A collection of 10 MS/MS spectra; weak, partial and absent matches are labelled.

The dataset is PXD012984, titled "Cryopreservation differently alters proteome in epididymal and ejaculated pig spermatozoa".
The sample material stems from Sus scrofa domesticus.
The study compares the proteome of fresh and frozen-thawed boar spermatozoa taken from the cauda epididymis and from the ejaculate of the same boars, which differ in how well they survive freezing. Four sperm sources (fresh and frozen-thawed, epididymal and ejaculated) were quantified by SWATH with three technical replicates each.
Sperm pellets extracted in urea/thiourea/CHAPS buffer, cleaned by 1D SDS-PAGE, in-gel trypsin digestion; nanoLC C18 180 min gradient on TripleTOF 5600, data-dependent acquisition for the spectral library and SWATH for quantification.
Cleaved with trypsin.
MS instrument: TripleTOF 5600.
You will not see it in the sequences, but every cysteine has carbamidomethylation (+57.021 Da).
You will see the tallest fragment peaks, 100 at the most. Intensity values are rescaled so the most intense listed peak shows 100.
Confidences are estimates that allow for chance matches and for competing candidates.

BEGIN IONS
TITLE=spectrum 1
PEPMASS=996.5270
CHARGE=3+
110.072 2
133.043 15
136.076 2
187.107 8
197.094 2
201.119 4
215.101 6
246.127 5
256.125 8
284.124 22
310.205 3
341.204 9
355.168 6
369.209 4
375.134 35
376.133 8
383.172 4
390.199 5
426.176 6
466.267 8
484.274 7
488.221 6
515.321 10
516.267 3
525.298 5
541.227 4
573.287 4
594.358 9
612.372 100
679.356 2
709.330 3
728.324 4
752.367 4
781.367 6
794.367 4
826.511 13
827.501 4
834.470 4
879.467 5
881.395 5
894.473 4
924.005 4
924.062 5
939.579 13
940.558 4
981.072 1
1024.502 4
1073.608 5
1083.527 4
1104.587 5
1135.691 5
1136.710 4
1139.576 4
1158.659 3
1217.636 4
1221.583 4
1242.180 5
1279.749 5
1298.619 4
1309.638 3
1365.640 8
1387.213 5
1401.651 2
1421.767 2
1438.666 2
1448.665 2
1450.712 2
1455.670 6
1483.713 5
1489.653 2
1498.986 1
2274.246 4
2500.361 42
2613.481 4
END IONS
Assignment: DVCLPEQADLRWPGASGPVLTLPPGTLK - 90%
Error: +0.2 ppm
Peak annotations:
612.372	y6
2500.361	y24
375.134	b3
133.043	imm C(cam)
826.511	y8
939.579	y9
515.321	y5
594.358	y6-H2O
187.107	a2
466.267	int(PPGTL)
215.101	b2
488.221	b4
1279.749	y13
1135.691	y11
1073.608	y21(2+)
1242.180	y24-NH3(2+)
1387.213	y26(2+)
1483.713	b12
541.227	int(PEQAD)
201.119	y4-NH3(2+)
2274.246	y22
2613.481	y25
197.094	b2-H2O

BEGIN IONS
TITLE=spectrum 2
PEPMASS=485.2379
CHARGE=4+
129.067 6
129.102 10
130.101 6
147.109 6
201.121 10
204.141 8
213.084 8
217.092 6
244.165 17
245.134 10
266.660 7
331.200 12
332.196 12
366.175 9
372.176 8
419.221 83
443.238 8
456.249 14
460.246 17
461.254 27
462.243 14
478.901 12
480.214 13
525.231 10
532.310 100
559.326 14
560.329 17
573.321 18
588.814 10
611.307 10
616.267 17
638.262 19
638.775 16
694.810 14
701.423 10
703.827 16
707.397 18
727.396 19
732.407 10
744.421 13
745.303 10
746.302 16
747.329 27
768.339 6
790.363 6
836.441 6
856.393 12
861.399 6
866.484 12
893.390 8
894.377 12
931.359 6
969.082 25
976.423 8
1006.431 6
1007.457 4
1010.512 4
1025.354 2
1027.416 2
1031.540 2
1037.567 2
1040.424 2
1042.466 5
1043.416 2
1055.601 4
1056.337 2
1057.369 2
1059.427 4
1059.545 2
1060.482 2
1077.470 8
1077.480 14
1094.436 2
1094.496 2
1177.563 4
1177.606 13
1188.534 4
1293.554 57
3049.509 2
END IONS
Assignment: TDKDKSDSEAESIISQGK - 90%
Error: -0.0 ppm
Peak annotations:
532.310	y5
419.221	y4
1293.554	b12
638.262	b12-H2O(2+)
638.775	b12-NH3(2+)
703.827	b13(2+)
694.810	b13-H2O(2+)
332.196	y3
129.102	y1-H2O
1077.470	b10
266.660	y5(2+)
790.363	b7
1006.431	b9

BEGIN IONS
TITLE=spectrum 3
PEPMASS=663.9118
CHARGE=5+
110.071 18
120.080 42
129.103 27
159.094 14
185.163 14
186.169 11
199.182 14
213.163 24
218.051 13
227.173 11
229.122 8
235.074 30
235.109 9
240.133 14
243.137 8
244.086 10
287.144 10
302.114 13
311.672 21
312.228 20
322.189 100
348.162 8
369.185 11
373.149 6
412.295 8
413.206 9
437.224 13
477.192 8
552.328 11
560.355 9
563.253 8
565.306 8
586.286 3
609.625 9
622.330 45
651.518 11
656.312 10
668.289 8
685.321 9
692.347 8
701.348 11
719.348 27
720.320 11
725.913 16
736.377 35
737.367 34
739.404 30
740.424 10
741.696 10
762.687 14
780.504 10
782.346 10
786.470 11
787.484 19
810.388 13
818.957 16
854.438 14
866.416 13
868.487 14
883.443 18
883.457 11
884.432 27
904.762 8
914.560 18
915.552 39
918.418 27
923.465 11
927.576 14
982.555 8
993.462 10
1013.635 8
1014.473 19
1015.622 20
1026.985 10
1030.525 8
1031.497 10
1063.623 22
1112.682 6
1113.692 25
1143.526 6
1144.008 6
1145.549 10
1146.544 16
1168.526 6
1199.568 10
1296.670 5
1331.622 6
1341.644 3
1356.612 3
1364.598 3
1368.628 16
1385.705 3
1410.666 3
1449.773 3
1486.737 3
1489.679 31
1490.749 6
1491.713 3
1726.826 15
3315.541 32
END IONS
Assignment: SM[Oxidation]LEKPTDGREVVCHASAWDFFNGKDFR - 90%
Error: -0.3 ppm
Peak annotations:
322.189	y2
622.330	y5
120.080	imm F
736.377	y6
3315.541	parent
1489.679	y12
739.404	b7-CH4SO
235.074	b2
719.348	y6-NH3
918.418	b8
311.672	y5(2+)
110.071	imm H
883.443	y7
159.094	imm W
762.687	b20(3+)
866.416	y7-NH3
1199.568	y20(2+)
1145.549	y9
609.625	b16(3+)
685.321	b6-NH3
413.206	b4-CH4SO
1030.525	y8
565.306	y4
348.162	b3
1331.622	y10
1143.526	b20(2+)
1341.644	b12-H2O

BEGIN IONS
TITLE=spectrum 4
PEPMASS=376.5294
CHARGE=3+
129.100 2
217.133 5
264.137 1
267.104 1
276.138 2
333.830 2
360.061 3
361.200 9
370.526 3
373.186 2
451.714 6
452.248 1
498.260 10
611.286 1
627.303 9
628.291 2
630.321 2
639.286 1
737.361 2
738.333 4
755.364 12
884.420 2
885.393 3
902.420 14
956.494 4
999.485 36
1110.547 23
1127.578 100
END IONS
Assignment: KPFQEHWR - 99%
Error: -0.7 ppm
Peak annotations:
1127.578	parent
999.485	y7
902.420	y6
755.364	y5
498.260	y3
361.200	y2
627.303	y4
451.714	y6(2+)
738.333	y5-NH3
370.526	parent-H2O(3+)
373.186	int(PFQ)
630.321	b5
276.138	int(FQ)
333.830	y7(3+)
884.420	y6-H2O

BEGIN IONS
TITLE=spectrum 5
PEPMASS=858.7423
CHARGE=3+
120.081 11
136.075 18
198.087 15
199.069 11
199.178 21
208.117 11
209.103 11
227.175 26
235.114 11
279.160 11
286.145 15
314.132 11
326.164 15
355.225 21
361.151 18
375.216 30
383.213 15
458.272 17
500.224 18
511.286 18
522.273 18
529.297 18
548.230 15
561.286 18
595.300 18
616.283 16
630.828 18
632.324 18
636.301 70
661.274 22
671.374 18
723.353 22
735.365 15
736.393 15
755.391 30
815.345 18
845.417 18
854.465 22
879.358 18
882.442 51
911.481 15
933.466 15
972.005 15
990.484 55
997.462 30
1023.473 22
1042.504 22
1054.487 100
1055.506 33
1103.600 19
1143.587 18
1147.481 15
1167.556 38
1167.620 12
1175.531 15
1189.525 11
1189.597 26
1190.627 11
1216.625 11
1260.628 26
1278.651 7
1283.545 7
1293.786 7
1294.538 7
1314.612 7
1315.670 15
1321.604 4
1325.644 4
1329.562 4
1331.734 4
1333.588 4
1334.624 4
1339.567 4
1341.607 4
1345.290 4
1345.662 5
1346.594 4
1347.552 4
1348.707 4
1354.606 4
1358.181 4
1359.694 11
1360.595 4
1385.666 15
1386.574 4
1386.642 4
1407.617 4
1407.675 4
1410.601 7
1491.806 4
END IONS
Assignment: ILQSSPEVGYDAM[Oxidation]LGDFVNM[Oxidation]VEK - 99%
Error: +0.8 ppm
Peak annotations:
1054.487	y9
636.301	y5
990.484	y9-CH4SO
882.442	y7
1167.556	y10
997.462	y8
755.391	b7
227.175	b2
1189.597	b11
1260.628	b12
854.465	b8
1023.473	y18(2+)
199.178	a2
136.075	imm Y
361.151	int(VNM[Oxidation])
511.286	b5-H2O
529.297	b5
671.374	y6-CH4SO
735.365	y6
911.481	b9
933.466	y8-CH4SO
1385.666	y12
120.081	imm F
314.132	int(SPE)
1314.612	y11

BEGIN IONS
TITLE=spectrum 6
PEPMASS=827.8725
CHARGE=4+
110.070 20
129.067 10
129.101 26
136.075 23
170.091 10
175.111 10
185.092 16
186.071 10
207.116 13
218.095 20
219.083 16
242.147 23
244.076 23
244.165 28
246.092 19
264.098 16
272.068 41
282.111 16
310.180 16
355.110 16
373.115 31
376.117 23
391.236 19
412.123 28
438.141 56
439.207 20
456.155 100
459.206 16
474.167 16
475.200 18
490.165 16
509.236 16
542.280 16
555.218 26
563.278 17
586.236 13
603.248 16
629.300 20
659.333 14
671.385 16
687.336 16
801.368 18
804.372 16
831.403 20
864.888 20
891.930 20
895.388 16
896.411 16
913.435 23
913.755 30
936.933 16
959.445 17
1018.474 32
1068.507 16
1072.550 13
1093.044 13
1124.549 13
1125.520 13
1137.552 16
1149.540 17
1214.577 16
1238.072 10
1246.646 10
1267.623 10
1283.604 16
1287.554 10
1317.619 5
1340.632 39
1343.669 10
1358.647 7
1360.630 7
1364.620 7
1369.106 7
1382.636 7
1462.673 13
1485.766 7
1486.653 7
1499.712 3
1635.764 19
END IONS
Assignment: [Gln->pyro-Glu]-QCTTVNMEDLVVAHHEMGHIQYFM[Oxidation]QYK - 30%; or [Gln->pyro-Glu]-QCTTVNM[Oxidation]EDLVVAHHEMGHIQYFMQYK - 25%
The fragments leave the site open.
Peak annotations for the first candidate:
456.155	b4-H2O
272.068	b2
373.115	b3
129.101	y1-H2O
555.218	b5-H2O
376.117	int(MED)
136.075	imm Y
244.076	a2
110.070	imm H
439.207	int(MGHI)
831.403	y6-CH4SO
475.200	int(AHHE)
959.445	y15-H2O(2+)
310.180	y2
355.110	b3-H2O
474.167	b4
895.388	y6

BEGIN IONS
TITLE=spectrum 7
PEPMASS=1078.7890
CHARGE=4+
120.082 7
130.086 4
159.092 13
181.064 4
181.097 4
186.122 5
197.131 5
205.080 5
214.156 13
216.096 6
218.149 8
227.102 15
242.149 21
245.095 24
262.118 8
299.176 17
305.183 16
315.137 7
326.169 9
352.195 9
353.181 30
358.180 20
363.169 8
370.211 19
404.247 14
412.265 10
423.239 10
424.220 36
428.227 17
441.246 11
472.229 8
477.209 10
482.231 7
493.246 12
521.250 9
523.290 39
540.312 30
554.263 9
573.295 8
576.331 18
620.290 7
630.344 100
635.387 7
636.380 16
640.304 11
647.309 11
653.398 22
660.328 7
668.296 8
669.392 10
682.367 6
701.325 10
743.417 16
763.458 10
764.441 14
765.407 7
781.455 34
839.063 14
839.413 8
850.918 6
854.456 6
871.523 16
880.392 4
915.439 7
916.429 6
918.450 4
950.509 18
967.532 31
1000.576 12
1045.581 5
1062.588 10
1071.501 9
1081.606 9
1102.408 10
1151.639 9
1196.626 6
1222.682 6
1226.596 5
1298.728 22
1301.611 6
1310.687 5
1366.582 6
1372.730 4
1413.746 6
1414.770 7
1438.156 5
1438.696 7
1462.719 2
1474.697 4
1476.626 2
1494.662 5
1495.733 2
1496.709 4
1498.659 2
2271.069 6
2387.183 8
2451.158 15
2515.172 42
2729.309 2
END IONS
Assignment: QLQAVLQWIAASQFNVPM[Oxidation]LYFM[Oxidation]GDDDGQLEKLPEVSAK - 98%
Error: +0.9 ppm
Peak annotations:
630.344	y6
2515.172	y22
523.290	b5-NH3
424.220	b4-NH3
781.455	b7
967.532	b8
540.312	b5
353.181	b3-NH3
245.095	int(PM[Oxidation])
1298.728	y12
653.398	b6
242.149	b2
358.180	int(PM[Oxidation]L)
370.211	b3
950.509	b8-NH3
428.227	int(LQW)
743.417	y7
871.523	y8
636.380	b6-NH3
305.183	y3
2451.158	y22-CH4SO
227.102	int(PE)
404.247	y4
764.441	b7-NH3
839.063	y22(3+)
159.092	imm W
214.156	a2
1000.576	y9
441.246	b4
423.239	b4-H2O
763.458	b7-H2O
477.209	int(SQFN)
352.195	b3-H2O
1151.639	b10
326.169	int(PEV)
218.149	y2
262.118	int(FN)
120.082	imm F
635.387	b6-H2O
915.439	y17-H2O(2+)
216.096	int(SQ)
850.918	y16(2+)
1222.682	b11
1413.746	y13
2271.069	y20
1438.156	y25(2+)
130.086	y1-NH3

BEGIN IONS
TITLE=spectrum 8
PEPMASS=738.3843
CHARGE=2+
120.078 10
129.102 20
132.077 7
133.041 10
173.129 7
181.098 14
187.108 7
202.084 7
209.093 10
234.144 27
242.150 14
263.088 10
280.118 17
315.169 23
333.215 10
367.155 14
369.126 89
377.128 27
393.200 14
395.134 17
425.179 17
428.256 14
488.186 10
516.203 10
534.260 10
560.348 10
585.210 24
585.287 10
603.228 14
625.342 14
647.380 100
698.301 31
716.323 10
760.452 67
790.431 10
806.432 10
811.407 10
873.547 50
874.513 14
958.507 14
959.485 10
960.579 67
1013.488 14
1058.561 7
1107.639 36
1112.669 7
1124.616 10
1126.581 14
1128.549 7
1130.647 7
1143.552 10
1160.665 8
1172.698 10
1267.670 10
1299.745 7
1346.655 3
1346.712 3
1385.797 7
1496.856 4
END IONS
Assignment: [Gln->pyro-Glu]-QPCFSLISNLVSK - 99%
Error: +3.4 ppm
Peak annotations:
647.380	y6
369.126	b3
960.579	y9
760.452	y7
873.547	y8
1107.639	y10
698.301	b6-H2O
234.144	y2
585.210	b5-H2O
315.169	int(ISN)
129.102	y1-H2O
603.228	b5
181.098	a2
428.256	int(LISN)
625.342	y11-H2O(2+)
120.078	imm F
209.093	b2
333.215	y3
516.203	b4
560.348	y5
716.323	b6
1143.552	b10
1267.670	y11
187.108	int(VS)
202.084	int(SN)
1346.712	y12-H2O

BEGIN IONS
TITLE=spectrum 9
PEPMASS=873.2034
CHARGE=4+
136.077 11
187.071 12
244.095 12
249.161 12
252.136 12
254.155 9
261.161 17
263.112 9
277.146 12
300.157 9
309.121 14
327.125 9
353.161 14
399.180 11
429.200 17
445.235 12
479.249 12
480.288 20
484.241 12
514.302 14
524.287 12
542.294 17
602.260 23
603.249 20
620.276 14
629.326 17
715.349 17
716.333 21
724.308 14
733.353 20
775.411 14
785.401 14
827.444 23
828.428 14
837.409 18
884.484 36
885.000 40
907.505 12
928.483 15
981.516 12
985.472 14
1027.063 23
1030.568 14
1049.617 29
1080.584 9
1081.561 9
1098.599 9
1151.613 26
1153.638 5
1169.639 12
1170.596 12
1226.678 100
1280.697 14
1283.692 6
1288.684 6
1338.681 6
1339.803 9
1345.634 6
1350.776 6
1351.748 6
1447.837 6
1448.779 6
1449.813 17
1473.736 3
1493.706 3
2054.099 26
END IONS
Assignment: ENTFGAILYLGEEPTSPPSFLPVGVVASHYAVK - 90%
Error: -0.7 ppm
Peak annotations:
1226.678	y12
884.484	y17(2+)
827.444	y16-NH3(2+)
1027.063	y20(2+)
602.260	b6-H2O
716.333	b7-NH3
603.249	b6-NH3
733.353	b7
480.288	y4
429.200	int(LGEE)
542.294	int(PPSFL)
715.349	b7-H2O
620.276	b6
775.411	y7
828.428	b8-H2O
1030.568	y10
244.095	b2
136.077	imm Y
300.157	int(LGE)
327.125	b3-H2O

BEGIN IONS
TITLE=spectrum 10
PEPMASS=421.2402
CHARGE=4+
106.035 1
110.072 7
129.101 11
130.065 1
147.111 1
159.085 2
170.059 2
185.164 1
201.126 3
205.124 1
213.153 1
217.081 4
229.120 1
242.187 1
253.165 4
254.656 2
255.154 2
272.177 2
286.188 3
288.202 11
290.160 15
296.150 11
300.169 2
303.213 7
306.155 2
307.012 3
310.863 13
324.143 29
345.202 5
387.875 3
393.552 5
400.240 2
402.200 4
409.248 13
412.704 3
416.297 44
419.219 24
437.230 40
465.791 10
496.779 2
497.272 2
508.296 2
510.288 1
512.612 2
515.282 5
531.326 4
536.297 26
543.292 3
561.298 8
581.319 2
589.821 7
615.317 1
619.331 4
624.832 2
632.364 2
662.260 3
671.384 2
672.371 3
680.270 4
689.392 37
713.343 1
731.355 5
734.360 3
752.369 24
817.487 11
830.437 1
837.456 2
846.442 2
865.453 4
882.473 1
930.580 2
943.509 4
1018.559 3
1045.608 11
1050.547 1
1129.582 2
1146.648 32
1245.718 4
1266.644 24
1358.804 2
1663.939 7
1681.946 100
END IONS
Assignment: HWLVTDIKGTDIRK - 99%
Error: +0.3 ppm
Peak annotations:
416.297	y3
437.230	b3
689.392	y6
1146.648	y10
324.143	b2
536.297	b4
419.219	b3-H2O
752.369	b6
1266.644	b11
310.863	y8(3+)
409.248	y7(2+)
296.150	a2
817.487	y7
1045.608	y9
129.101	y1-H2O
465.791	y8(2+)
110.072	imm H
303.213	y2
345.202	y6(2+)
531.326	y4
865.453	b7
402.200	int(KGTD)
619.331	b5-H2O
217.081	int(TD)
1245.718	y11
734.360	b6-H2O
286.188	y2-NH3
672.371	y6-NH3
300.169	int(WL)
632.364	y5
930.580	y8
671.384	y6-H2O
497.272	b8(2+)
272.177	int(WL-CO)
400.240	y7-H2O(2+)
1358.804	y12
512.612	b13(3+)
624.832	b11-H2O(2+)
837.456	a7
147.111	y1
229.120	int(DI)
242.187	int(IK)